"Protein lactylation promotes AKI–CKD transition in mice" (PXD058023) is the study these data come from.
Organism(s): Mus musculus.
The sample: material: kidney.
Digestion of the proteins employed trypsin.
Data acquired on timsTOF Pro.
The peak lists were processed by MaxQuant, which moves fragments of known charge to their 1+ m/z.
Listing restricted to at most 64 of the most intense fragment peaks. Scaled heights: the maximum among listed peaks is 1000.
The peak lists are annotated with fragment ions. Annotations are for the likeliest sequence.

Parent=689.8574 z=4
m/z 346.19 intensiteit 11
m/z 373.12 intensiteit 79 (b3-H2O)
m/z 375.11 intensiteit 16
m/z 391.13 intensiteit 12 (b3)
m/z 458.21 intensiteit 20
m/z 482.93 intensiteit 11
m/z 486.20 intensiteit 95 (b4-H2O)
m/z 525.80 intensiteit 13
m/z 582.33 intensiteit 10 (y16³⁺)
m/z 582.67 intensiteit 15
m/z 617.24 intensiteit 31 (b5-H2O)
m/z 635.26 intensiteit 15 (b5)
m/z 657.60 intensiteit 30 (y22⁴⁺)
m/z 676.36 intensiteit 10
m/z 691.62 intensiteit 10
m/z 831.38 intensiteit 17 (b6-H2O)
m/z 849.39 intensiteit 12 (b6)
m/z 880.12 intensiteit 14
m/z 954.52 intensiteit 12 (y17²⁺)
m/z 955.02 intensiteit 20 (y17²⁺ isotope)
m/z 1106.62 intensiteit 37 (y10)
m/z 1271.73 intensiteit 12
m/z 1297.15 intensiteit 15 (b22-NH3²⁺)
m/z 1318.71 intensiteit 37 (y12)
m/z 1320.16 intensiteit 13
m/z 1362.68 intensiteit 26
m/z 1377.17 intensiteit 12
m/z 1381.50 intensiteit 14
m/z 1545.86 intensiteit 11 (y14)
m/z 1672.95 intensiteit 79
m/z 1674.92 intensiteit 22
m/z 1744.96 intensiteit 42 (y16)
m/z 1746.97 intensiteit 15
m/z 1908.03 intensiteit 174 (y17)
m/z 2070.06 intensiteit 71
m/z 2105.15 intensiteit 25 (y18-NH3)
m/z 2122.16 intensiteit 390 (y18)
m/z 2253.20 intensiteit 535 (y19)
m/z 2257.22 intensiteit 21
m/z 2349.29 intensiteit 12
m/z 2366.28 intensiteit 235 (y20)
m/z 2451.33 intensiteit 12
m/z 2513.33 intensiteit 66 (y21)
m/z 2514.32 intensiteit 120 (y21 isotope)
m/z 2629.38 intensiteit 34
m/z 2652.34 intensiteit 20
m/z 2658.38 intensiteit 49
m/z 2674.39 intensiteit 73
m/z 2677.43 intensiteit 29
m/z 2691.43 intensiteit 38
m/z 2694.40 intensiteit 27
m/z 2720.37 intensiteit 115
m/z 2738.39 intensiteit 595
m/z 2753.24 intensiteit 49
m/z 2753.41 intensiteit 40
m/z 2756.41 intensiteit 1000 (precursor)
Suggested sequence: ENM(+15.99)LMK(+86.04)YAQVKPDGTYVKPLSNK (tentative)